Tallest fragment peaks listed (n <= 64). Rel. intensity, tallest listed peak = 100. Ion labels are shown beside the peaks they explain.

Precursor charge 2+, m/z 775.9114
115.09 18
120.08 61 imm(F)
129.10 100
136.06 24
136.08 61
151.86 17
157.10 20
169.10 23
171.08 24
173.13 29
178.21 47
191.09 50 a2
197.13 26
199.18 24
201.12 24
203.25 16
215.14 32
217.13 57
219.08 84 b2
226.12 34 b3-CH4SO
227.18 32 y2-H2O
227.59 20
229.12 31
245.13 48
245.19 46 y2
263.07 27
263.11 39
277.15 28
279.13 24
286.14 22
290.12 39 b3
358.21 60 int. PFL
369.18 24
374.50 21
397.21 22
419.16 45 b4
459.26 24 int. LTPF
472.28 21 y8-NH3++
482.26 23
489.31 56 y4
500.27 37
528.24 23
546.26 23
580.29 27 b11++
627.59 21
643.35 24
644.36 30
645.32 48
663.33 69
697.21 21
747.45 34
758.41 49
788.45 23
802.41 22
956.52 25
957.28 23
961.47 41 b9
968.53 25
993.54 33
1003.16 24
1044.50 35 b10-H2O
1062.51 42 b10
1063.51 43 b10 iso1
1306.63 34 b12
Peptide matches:
  M(ox)AAETAKELTPFLL: confident
Elemental formula: C70H115N15O22S; Calculated mass: 1549.8062 Da; Intensity explained: 35%; Bond coverage: 7 of 13; Protein: Glycine N-acyltransferase (GLYAT, Q6IB77); Residues: 135-148

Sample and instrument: Sample source (organism): Homo sapiens. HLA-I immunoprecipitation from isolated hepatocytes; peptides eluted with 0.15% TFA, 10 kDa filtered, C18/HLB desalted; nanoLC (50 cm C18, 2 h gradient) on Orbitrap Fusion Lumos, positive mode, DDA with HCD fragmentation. Conditions of this sample: extract: HLA-I bound peptides (immunoprecipitation). Data were acquired on peptides that had not been treated with a protease. Fragmentation was carried out by HCD, with Orbitrap Fusion Lumos as the instrument.